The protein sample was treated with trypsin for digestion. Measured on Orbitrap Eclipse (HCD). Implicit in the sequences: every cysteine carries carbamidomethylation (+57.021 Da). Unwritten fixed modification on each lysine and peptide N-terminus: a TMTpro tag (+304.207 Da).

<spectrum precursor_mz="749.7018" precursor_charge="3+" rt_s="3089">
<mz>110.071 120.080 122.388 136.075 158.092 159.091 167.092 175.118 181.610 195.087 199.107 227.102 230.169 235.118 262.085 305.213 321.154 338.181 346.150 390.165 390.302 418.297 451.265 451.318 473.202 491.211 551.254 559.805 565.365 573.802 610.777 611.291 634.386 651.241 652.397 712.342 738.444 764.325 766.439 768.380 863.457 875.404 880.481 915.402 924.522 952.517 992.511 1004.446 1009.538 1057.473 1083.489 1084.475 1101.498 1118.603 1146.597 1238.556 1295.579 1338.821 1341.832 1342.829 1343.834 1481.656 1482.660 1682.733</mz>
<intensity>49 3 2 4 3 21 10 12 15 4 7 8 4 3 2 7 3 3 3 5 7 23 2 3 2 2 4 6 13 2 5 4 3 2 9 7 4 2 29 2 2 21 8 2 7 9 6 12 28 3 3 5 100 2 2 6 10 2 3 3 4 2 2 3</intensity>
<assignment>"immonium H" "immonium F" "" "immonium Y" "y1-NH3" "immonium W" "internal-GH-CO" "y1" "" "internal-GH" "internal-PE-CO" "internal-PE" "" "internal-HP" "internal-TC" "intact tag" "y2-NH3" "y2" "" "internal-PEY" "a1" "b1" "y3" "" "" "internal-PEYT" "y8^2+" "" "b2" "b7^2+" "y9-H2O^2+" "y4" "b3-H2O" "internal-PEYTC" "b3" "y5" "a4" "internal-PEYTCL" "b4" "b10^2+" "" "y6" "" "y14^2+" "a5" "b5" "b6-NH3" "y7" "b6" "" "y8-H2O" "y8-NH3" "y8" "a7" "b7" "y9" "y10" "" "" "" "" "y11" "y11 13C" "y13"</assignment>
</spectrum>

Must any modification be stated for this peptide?
None.

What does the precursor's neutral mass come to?
Result 2246.084 Da; calc: (m/z − 1.00728) × 3.

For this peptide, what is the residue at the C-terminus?
R, arginine.

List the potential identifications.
{"IFSNWGHPEYTCLYR": 0.99}

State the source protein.
SUN domain-containing protein 1 (SUN1, O94901), residues 762 to 776.

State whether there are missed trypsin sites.
No missed cleavages.

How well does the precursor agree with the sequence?
Since the calculated m/z is 749.7041, the error works out to -3.0 ppm.

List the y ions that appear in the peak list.
y1, y2, y3, y4, y5, y6, y7, y8, y9, y10, y11, y13 and y14.